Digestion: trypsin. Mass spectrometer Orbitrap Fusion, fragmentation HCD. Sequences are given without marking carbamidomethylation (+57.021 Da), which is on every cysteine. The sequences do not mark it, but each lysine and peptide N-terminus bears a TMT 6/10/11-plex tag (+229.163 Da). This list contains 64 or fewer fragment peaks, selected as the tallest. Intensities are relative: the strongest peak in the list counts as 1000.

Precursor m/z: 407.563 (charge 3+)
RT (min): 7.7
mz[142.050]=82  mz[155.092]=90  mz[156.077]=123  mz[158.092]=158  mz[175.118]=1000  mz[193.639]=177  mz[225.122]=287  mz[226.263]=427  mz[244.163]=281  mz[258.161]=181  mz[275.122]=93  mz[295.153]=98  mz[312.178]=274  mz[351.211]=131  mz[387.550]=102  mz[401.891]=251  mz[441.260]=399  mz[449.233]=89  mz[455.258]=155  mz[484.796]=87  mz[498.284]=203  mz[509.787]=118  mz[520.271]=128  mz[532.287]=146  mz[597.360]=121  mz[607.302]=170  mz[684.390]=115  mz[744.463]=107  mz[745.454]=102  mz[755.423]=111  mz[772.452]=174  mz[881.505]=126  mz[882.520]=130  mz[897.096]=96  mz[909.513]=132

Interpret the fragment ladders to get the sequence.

Neutral mass 1219.667 Da (precursor m/z 407.563, 3+).

Start at 19.018 (water plus a proton) and follow the y series from the C-terminus:
y1 175.118: +156.100 = R
y2 312.178: +137.060 = H
y3 449.233: +137.055 = H
y4 520.271: +71.038 = A
y5 607.302: +87.031 = S
Whole peptide (MH+) minus the last y ion: 613.37 = an unresolved gap

The b ions, taken from the N-terminus, build up from a proton (1.007):
b 772.452: +771.445 = an unresolved gap
b 909.513: +137.061 = H
From the last b ion to the whole peptide (MH+ - H2O): 293.15 = a gap (could be H + R, in either order)

So far the sequence reads <gap 613.37>SAHHR, with masses in place of the unread parts.

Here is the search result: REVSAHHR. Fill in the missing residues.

Gap 613.37 -> (+229.16)-REV (613.375)
Its calculated mass is 1219.674 Da, and the precursor gives 1219.667.

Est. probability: 99%
Interpreted peaks: y1-17 at 158.092; y1 at 175.118; b1^2 at 193.639; y3^2 at 225.122; b2^2 at 258.161; internal HH at 275.122; y2-17 at 295.153; y2 at 312.178; b4^2 at 351.211; prec-17^3 at 401.891; y3 at 449.233; b6^2 at 455.258; b2-17 at 498.284; y4 at 520.271; b3-17 at 597.360; y5 at 607.302; b4-17 at 684.390; b5-17 at 755.423; b5 at 772.452; b6 at 909.513